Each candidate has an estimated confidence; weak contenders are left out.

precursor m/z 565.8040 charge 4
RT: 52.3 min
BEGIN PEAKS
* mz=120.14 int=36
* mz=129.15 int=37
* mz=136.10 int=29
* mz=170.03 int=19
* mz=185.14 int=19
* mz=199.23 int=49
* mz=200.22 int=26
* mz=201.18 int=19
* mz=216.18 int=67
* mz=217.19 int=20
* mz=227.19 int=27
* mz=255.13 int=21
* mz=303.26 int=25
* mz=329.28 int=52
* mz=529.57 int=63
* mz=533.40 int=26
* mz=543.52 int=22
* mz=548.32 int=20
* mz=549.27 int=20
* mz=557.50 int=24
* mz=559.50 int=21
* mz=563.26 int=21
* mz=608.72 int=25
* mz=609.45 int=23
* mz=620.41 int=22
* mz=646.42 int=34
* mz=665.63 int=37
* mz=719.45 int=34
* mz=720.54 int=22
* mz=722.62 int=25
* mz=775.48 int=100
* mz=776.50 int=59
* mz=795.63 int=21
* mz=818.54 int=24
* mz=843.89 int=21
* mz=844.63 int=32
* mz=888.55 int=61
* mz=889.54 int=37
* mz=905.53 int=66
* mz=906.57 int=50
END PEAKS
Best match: SGNDSIPFLLVGNKADLTDKR 0.90
Modifications: none
Chemical formula: C98H162N28O33
Bond coverage: 6 of 20
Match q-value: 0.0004
From protein: small monomeric GTPase (A0A913Y094)
Protein positions: 113-133
Taxon: Exaiptasia diaphana
Neutral mass: 2259.187 Da
Order taken from the database: S1-I6, F8-L9, G12-D19, K20-R21
Marked peaks: {"y12++": 665.63, "Imm-F": 120.14, "y2": 303.26, "y11++": 608.72, "y7 or b8": 818.54, "y15+++ or b11-H2O++": 563.26, "y14++": 795.63, "y10++": 559.50, "y15++": 843.89}

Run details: Sampled organism(s): Exaiptasia diaphana. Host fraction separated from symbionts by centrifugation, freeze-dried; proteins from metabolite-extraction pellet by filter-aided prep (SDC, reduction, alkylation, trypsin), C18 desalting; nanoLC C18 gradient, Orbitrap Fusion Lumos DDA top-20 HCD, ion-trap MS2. Conditions of this sample: material: host tissue fraction (symbionts removed). Proteolysis: trypsin. Instrument = Orbitrap Fusion Lumos; fragmentation = HCD. Fragment m/z values are accurate only to about 0.5.